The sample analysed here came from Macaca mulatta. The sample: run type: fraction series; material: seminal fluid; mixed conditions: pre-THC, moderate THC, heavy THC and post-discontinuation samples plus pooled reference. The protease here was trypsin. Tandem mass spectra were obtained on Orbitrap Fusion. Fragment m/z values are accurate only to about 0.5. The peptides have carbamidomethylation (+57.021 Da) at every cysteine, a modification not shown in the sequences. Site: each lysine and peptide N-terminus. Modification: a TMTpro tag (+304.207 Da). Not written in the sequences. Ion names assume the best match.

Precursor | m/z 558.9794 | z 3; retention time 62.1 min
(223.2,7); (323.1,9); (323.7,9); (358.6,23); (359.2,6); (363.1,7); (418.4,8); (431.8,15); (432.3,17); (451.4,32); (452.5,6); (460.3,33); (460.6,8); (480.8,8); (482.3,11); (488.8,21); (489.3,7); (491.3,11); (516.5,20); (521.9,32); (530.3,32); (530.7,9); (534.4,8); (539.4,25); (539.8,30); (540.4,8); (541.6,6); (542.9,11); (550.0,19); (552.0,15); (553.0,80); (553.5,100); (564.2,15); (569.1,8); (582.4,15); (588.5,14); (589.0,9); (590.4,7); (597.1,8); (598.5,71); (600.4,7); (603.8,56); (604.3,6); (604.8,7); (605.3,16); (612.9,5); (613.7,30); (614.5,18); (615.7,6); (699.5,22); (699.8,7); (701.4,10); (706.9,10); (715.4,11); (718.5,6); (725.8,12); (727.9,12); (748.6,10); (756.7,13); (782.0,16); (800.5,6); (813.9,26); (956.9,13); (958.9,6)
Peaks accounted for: 451.4 y_1 +K, 598.5 y_2 +F, 699.5 y_3 +T, 756.7 y_4 +G, 480.8 y_6²⁺ +FG, 516.5 y_7²⁺ +A, 552.0 y_8²⁺ +A, 715.4 b_4, 431.8 b_5²⁺ +F, 460.3 b_6²⁺ +G, 488.8 b_7²⁺ +G, 539.8 b_8²⁺ +T, 612.9 b_9²⁺ +F, 530.3 b_8-H2O²⁺, 603.8 b_9-H2O²⁺, 553.0 precursor-H2O³⁺, 452.5 y_1 iso1
Candidates, best first: {"MHAAFGGTFK": 0.99}
Formula: C65[13C]14H121N15[15N]4O18S
Precursor mass error: -2.7 ppm
Observed mass: 1673.916 Da
Order not fixed by the main ion series: M1-H2